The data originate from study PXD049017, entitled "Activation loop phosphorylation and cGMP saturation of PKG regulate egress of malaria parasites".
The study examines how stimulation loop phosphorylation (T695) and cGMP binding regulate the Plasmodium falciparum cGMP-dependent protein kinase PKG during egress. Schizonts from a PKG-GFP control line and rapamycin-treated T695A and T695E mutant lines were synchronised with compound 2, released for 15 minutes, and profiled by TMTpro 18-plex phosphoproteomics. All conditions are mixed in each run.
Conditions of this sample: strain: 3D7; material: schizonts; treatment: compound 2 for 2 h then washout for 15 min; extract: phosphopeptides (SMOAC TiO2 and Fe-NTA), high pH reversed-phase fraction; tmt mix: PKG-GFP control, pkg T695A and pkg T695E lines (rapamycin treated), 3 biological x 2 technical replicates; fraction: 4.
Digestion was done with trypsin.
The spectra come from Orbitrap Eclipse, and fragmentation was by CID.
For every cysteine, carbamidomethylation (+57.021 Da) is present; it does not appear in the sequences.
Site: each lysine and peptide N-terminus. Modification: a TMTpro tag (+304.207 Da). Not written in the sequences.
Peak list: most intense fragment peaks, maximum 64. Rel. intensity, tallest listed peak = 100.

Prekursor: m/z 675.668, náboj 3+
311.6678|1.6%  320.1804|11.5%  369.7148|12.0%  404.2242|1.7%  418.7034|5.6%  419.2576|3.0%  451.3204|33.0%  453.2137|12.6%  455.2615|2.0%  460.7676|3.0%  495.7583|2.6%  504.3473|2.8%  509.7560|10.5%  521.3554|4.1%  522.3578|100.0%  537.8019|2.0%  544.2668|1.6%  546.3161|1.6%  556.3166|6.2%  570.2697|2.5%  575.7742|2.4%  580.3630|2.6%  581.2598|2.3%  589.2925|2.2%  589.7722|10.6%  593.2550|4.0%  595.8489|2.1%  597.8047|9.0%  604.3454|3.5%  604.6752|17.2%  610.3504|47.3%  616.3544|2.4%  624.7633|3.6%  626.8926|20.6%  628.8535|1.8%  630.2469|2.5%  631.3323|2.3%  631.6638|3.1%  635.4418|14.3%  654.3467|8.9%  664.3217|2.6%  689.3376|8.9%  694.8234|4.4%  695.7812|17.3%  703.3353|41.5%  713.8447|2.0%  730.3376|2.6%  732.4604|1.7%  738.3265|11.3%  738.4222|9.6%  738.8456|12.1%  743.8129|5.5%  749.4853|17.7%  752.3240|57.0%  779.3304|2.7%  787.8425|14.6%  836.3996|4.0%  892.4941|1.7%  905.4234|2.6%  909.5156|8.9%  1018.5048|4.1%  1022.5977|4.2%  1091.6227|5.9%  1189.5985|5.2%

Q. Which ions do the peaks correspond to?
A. 522.3578 y2; 752.3240 b9++; 703.3353 b9-H3PO4++; 451.3204 y1; 749.4853 y4; 695.7812 b8++; 787.8425 b10++; 635.4418 y3; 453.2137 b5-H3PO4++; 369.7148 b4-H3PO4++; 320.1804 b3-H3PO4++; 589.7722 b7-H3PO4++; 509.7560 b6-H3PO4++; 738.4222 b4-H3PO4; 909.5156 y5; 556.3166 b2; 1091.6227 y7-H3PO4; 418.7034 b4++; 743.8129 b9-NH3++; 1189.5985 y7; 1022.5977 y6; 1018.5048 b6-H3PO4; 836.3996 b4; 419.2576 b1; 504.3473 y2-H2O; 779.3304 b10-NH3++; 905.4234 b5-H3PO4; 630.2469 b7-NH3++; 595.8489 y8-H3PO4++; 455.2615 y5++; 892.4941 y5-NH3; 732.4604 y4-NH3; 546.3161 y7-H3PO4++

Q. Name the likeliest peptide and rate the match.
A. NHT[+79.9663]VS[+79.9663]LCNIAK
Estimated probability: 0.99

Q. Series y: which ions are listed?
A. y1, y2, y3, y4, y5, y6 and y7.

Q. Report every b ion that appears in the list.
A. b1, b2, b4, b8, b9 and b10.

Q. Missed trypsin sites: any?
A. None.

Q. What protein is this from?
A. Pv-fam-g protein (PF3D7_1455300, Q8IKS5), residues 72 to 82.